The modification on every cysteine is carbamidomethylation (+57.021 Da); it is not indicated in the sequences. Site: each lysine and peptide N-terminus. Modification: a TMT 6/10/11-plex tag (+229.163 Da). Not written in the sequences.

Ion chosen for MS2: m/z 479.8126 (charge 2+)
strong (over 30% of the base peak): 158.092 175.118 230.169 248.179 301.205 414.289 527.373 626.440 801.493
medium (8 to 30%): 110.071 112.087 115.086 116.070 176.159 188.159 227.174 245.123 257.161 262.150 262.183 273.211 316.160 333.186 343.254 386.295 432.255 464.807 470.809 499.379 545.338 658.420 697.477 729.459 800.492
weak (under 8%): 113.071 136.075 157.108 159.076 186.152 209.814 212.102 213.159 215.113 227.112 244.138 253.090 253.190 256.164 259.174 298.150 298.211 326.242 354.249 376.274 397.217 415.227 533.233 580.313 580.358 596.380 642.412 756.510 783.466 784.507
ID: ALIVASR, almost certain
Mods: only the fixed ones; Formula: C40[13C]4H80N11[15N]O11; Precursor mass error: -7.0 ppm; Matched intensity: 67%; Order taken from the database: none
Peaks accounted for: 230.169 (intact tag), 527.373 (b_3), 175.118 (y_1), 414.289 (b_2), 626.440 (b_4), 301.205 (b_1), 158.092 (y_1-NH3), 245.123 (y_2-NH3), 697.477 (b_5), 658.420 (y_6), 470.809 (p-H2O^2), 316.160 (y_3-NH3), 273.211 (a_1), 112.087 (imm R-NH3), 545.338 (y_5), 262.150 (y_2), 432.255 (y_4), 499.379 (a_3), 333.186 (y_3), 386.295 (a_2), 227.174 (internal LI), 157.108 (y_1-H2O), 415.227 (y_4-NH3), 213.159 (internal IV), 756.510 (a_6), 784.507 (b_6), 326.242 (internal LIV), 159.076 (internal AS), 244.138 (y_2-H2O)

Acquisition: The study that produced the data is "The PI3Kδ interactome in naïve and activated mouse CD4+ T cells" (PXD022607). Sample from Mus musculus. Recorded for this sample: material: CD4+ T cell blasts; extract: streptavidin affinity purification; mixed: p110δ-AviTag vs control pull-down, unstimulated vs TCR-stimulated. The digestion used trypsin. The fragmentation method was HCD, and the measurements were made on Q Exactive Plus.